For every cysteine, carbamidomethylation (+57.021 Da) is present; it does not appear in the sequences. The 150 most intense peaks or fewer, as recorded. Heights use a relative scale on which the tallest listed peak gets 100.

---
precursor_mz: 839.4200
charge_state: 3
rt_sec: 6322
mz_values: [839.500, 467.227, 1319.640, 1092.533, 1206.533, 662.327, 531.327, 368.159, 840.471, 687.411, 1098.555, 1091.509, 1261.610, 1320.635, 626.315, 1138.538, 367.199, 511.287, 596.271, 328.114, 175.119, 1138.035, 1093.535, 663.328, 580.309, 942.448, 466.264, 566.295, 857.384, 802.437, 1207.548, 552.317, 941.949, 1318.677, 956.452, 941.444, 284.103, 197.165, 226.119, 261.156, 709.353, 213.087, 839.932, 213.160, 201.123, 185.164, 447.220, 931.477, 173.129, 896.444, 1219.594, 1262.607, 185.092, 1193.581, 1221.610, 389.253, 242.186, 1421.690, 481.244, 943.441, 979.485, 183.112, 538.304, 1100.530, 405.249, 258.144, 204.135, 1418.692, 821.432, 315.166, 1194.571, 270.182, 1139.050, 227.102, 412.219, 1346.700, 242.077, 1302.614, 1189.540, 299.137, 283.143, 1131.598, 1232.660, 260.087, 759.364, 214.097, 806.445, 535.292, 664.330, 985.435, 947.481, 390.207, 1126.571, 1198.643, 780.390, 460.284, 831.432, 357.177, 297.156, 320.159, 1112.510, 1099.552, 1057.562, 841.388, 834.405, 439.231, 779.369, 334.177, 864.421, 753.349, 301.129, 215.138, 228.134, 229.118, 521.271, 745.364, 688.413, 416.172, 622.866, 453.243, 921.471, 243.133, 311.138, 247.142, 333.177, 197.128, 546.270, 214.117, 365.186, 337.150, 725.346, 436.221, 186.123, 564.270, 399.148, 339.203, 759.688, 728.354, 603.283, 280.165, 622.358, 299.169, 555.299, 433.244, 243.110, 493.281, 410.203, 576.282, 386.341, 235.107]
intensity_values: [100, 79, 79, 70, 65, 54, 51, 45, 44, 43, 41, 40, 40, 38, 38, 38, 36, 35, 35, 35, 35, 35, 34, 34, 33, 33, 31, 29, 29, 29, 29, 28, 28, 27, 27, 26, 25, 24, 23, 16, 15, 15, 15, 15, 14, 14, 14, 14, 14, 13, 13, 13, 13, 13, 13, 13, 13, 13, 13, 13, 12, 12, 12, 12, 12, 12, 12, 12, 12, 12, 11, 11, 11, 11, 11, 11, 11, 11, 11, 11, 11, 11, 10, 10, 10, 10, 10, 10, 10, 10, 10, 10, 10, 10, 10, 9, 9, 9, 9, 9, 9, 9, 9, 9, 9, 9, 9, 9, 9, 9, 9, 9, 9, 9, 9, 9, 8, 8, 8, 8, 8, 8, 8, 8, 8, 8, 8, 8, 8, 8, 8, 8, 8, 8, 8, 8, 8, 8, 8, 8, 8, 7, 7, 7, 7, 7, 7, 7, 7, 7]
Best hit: KIPSLNVDCAVLDCEDGVAANKK
Assignment confidence: confident
Modifications: only the fixed ones
Formula: C105H178N30O37S2
Precursor mass error: -1.1 ppm
Measured neutral mass: 2515.238 Da
Order not shown by the fragments: K1-I2, P3-L5, N6-C9, V11-L12, G17-V18, N21-K23
Ions assigned: GVA internal 228.134 | b2 242.186 | b5^2+ 270.182 | SLN-18 internal 297.156 | GVAA internal 299.169 | SLN internal 315.166 | y3 389.253 | PSLN internal 412.219 | y4 460.284 | PSLNV internal 511.287 | y5 531.327 | PSLNVD internal 626.315 | y7 687.411 | y7 13C 688.413 | y14^2+ 745.364 | y8 802.437 | y9 931.477 | y10 1091.509 | b10 1098.555 | b10 13C 1099.552 | b21-18^2+ 1112.510 | y21^2+ 1138.035 | y21^2+ 13C 1138.538 | y11 1206.533 | y13 1418.692

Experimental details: Derived from Homo sapiens. The proteins had been digested by trypsin. Tandem mass spectra were obtained by HCD.